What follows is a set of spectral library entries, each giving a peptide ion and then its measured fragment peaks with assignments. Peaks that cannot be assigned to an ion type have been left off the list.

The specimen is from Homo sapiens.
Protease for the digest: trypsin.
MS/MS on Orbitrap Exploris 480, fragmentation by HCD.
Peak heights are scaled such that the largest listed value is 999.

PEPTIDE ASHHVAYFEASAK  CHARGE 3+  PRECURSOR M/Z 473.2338
120.081 (691) = immonium F
129.102 (999) = y1-H2O
130.086 (639) = y1-NH3
136.076 (944) = immonium Y
147.113 (732) = y1
288.156 (311) = y3-NH3
376.219 (272) = y4
433.194 (325) = b4
505.262 (439) = y5
603.302 (361) = b6
652.330 (617) = y6
766.365 (385) = b7
815.394 (334) = y7
P(correct): 0.99

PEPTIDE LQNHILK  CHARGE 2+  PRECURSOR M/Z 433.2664
129.102 (760) = y1-H2O
130.086 (566) = y1-NH3
147.113 (999) = y1
225.123 (227) = b2-NH3
242.150 (471) = b2
260.197 (458) = y2
365.193 (357) = internal NHI
368.210 (351) = y6-NH3++
376.725 (209) = y6++
478.277 (164) = internal NHIL
493.251 (345) = b4
510.340 (224) = y4
606.336 (497) = b5
624.383 (957) = y5
719.420 (298) = b6
735.415 (372) = y6-NH3
752.441 (668) = y6
P(correct): 0.99

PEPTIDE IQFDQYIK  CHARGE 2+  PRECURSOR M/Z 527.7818
120.081 (54) = immonium F
129.102 (99) = y1-H2O
130.086 (90) = y1-NH3
136.076 (87) = immonium Y
147.113 (142) = y1
214.155 (61) = a2
225.123 (167) = b2-NH3
242.150 (416) = b2
244.093 (48) = internal DQ
260.197 (118) = y2
292.129 (42) = internal QY
391.161 (217) = internal QFD
405.213 (39) = internal QYI
407.156 (33) = internal DQY
423.260 (134) = y3
462.235 (115) = y7-H2O++
551.318 (143) = y4
554.224 (97) = internal FDQY
666.345 (123) = y5
813.413 (999) = y6
923.459 (49) = y7-H2O
924.446 (239) = y7-NH3
941.471 (216) = y7
P(correct): 0.99

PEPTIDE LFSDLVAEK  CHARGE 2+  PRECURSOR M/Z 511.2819
120.081 (563) = immonium F
129.102 (74) = y1-H2O
130.086 (74) = y1-NH3
147.113 (138) = y1
233.165 (794) = a2
258.145 (57) = y2-H2O
261.160 (209) = b2
276.155 (40) = y2
316.150 (108) = internal SDL
347.193 (223) = y3
350.135 (33) = internal FSD
415.219 (50) = internal SDLV
445.735 (52) = y8-H2O++
446.261 (66) = y4
559.345 (76) = y5
674.372 (95) = y6
761.404 (999) = y7
890.461 (60) = y8-H2O
908.473 (285) = y8
P(correct): 0.99